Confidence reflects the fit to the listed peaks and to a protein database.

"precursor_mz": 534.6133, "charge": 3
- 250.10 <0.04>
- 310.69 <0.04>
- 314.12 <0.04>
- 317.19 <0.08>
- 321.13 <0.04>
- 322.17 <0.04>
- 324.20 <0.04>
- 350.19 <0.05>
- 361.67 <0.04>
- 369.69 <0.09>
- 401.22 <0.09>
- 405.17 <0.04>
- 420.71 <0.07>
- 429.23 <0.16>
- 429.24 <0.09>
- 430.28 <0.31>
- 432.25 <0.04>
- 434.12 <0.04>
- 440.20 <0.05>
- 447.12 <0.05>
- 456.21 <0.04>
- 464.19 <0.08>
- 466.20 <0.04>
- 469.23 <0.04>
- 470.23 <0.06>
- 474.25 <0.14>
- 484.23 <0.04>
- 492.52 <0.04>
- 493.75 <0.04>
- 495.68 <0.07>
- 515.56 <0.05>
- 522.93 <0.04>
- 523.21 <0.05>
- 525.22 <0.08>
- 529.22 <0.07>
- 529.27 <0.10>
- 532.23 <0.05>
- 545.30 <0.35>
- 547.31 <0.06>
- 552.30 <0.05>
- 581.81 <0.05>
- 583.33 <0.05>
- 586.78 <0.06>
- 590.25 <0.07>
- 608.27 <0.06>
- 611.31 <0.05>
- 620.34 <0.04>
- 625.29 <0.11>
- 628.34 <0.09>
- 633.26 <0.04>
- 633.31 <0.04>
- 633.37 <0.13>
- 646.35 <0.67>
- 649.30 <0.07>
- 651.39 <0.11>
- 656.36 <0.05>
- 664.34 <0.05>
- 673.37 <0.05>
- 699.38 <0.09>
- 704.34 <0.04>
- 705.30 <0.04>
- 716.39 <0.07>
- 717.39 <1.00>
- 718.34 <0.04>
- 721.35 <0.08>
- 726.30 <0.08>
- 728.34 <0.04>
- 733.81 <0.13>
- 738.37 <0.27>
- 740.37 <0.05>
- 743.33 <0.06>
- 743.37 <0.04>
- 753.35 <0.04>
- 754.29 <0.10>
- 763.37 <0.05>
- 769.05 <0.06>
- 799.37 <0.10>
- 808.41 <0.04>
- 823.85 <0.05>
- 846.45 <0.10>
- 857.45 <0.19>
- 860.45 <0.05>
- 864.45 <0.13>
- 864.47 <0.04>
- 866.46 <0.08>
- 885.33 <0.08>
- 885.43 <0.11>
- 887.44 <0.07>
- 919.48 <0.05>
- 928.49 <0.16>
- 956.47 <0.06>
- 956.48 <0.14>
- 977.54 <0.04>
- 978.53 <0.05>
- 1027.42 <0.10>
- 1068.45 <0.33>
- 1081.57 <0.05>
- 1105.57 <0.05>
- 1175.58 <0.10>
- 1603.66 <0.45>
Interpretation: KQHAC[Carbamidomethyl]LFATDIAAR
Certainty: very strong, 99%
PTMs: carbamidomethylation on C5 | Theoretical neutral mass: 1600.8144 Da | Precursor mass error: +2.3 ppm | Explained intensity: 46% | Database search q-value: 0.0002 | Measured neutral mass: 1600.818 Da | Residues the ladder does not order: K1-C5, A12-R14
Labelled peaks:
| m/z | ion |
|---|---|
| 317.19 | y3 |
| 430.28 | y4 |
| 545.30 | y5 |
| 646.35 | y6 |
| 717.39 | y7 |
| 864.45 | y8 |
| 977.54 | y9 |
| 625.29 | b5 |
| 738.37 | b6 |
| 369.69 | b6++ |
| 885.43 | b7 |
| 956.48 | b8 |
| 529.27 | b9++ |
| 586.78 | b10++ |
| 628.34 | y6-H2O |
| 699.38 | y7-H2O |
| 350.19 | y7-H2O++ |
| 846.45 | y8-H2O |
| 664.34 | y12-H2O++ |
| 608.27 | b5-NH3 |
| 721.35 | b6-NH3 |
| 470.23 | b8-NH3++ |
| 857.45 | a7 |
| 928.49 | a8 |

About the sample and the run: Derived from Adineta vaga. Sample details: material: whole animal soluble protein extract. Proteins were digested with trypsin. The spectra were recorded on timsTOF Pro.